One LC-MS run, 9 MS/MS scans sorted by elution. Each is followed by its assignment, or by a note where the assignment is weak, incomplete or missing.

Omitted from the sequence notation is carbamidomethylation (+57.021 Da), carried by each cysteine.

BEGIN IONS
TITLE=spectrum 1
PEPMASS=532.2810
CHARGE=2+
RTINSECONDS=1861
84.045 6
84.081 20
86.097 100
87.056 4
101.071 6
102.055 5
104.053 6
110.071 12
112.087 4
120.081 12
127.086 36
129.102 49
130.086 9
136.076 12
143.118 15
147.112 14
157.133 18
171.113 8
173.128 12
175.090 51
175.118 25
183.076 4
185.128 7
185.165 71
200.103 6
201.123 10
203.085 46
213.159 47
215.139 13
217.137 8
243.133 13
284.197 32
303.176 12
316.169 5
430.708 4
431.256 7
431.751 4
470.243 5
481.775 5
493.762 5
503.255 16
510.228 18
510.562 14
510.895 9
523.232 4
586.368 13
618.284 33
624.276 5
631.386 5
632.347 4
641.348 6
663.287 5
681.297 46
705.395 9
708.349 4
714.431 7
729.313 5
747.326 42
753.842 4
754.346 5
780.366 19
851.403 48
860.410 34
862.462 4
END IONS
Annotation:
175.118  y1 +R
523.232  y4 +TSC
624.276  y5 +T
681.297  y6 +G
780.366  y7 +V
851.403  y8 +A
213.159  b2 +VI
284.197  b3 +A
663.287  y6-H2O
185.165  a2
86.097  immonium L/I
112.087  immonium R-NH3
Peptide call: VIAVGTTSCR, good
Theoretical neutral mass: 1062.5492 Da
Mass error: -1.6 ppm

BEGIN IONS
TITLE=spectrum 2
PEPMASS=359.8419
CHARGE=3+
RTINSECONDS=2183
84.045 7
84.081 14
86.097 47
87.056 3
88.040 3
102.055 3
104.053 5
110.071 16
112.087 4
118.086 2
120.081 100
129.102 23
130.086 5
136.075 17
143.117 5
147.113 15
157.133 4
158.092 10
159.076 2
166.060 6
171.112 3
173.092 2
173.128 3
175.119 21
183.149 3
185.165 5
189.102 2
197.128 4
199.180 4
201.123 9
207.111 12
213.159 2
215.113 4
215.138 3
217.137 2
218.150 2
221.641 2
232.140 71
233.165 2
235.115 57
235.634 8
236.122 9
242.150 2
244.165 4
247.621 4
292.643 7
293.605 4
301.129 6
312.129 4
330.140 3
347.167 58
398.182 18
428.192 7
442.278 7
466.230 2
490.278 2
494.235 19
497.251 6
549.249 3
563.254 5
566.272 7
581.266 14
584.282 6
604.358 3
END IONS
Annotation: nothing assigned
Peptide call: not identified

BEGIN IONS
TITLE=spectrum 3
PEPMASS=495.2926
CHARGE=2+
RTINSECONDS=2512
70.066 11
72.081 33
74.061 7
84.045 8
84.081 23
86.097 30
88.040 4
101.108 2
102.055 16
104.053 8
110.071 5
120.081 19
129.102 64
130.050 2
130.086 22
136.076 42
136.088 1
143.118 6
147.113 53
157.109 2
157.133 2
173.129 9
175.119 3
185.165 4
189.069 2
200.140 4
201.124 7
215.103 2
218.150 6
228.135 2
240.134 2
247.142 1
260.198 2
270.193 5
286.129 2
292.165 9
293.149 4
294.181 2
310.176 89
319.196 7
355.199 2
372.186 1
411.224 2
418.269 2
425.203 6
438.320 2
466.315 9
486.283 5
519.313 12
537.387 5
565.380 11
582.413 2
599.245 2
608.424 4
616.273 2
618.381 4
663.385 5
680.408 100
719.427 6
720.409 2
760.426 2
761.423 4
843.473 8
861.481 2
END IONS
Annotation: nothing assigned
Peptide call: no peptide assigned
Seems to contain ions of: EKDNFETVTVTAK, charge 3, m/z 494.59; its peaks: y1 147.113, y2 218.150, y3 319.196, y4 418.269, y5 519.313, y6 618.381, y7 719.427

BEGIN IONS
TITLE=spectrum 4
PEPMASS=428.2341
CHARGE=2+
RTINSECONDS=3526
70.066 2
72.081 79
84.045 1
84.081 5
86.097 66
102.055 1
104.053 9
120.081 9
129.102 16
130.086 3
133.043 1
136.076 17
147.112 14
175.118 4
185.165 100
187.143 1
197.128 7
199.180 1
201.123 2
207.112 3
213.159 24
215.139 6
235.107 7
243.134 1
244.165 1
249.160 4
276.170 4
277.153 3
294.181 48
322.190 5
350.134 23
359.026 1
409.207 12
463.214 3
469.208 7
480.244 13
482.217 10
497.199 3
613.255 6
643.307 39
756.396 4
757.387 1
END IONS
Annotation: nothing assigned
Peptide call: no peptide assigned

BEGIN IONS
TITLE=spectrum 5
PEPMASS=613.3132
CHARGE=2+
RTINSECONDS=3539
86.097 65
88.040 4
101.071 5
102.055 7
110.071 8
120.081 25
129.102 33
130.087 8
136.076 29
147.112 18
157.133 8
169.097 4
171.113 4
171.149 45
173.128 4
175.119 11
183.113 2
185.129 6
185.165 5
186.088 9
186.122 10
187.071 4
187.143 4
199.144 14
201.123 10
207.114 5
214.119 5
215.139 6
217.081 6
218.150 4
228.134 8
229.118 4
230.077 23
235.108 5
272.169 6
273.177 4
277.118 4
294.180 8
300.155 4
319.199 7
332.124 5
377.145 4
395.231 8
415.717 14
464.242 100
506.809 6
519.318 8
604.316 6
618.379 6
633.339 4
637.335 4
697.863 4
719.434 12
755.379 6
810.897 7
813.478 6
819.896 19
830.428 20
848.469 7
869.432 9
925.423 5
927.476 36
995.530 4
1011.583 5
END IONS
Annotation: nothing assigned
Peptide call: unassigned

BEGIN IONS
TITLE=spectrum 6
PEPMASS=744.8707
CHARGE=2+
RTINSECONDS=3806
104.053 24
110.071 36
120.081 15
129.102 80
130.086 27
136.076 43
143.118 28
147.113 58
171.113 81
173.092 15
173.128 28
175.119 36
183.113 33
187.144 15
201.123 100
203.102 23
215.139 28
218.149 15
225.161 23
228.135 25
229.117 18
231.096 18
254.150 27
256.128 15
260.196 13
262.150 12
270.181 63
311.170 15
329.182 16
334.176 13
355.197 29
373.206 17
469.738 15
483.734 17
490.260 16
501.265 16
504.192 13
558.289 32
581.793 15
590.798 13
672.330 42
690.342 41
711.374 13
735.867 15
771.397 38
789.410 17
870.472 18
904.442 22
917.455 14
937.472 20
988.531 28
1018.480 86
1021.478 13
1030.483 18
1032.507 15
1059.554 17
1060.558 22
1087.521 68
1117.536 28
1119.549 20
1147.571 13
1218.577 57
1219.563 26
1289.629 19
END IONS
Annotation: nothing assigned
Peptide call: no reliable match
Seems to contain ions of: VTATVNDVAESVER, charge 2, m/z 745.38; its peaks: y1 175.119, b2 201.123, b4 373.206, y4 490.260, y6 690.342, y7 789.410, y8 904.442, y9 1018.480, b11 1087.521, y12 1289.629

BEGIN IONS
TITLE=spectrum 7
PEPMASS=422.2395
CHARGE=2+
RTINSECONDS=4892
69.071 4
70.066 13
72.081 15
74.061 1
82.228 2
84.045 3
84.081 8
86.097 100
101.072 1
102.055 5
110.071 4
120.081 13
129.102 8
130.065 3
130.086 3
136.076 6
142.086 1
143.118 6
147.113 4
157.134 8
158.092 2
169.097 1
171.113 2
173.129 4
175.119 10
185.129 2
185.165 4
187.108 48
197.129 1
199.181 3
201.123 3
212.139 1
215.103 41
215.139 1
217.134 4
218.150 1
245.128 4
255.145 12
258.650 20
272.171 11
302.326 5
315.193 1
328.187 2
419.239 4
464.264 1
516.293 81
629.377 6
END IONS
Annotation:
175.119  y1 +R
272.171  y2 +P
419.239  y3 +F
516.293  y4 +P
258.650  y4 2+
629.377  y5 +I
315.193  y5 2+
215.103  b2 +DV
328.187  b3 +I
158.092  y1-NH3
255.145  y2-NH3
187.108  a2
217.134  internal PF-CO
245.128  internal PF
70.066  immonium P
72.081  immonium V
86.097  immonium L/I
120.081  immonium F
Peptide call: DVIPFPR, fair

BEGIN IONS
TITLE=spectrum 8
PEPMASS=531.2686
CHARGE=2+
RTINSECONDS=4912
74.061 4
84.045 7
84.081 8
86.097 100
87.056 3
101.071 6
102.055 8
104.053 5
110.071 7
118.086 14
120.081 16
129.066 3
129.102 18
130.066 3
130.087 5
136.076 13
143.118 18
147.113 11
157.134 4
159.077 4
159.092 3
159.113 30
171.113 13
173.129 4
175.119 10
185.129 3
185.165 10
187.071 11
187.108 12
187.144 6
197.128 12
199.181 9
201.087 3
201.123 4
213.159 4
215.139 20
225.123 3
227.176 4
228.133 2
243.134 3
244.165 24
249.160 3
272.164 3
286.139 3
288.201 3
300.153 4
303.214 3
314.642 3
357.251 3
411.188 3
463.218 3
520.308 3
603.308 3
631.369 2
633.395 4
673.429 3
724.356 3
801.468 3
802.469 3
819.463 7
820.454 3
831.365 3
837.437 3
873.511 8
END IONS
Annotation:
118.086  y1 +V
171.113  b2 +VA
286.139  b3 +D
831.365  b9
213.159  y2-H2O
143.118  a2
84.045  immonium Q-NH3
86.097  immonium L/I
101.071  immonium Q
104.053  immonium M
Peptide call: VADAMSAQGIV, speculative
Probable second peptide in the scan: EIGELYLPK, charge 2, m/z 531.30; its peaks: y1 147.113, b2 243.134, y2 244.165, b3 300.153, y3 357.251, y5 633.395, y7 819.463

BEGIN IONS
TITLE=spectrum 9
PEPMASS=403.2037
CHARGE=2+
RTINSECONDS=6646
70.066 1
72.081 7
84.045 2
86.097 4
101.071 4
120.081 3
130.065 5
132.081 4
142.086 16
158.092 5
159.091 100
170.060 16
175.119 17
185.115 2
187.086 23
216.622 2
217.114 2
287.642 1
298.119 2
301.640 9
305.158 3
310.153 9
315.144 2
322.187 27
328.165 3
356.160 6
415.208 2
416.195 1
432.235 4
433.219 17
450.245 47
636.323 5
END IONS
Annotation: nothing assigned
Peptide call: not identified

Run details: The sample was digested using trypsin.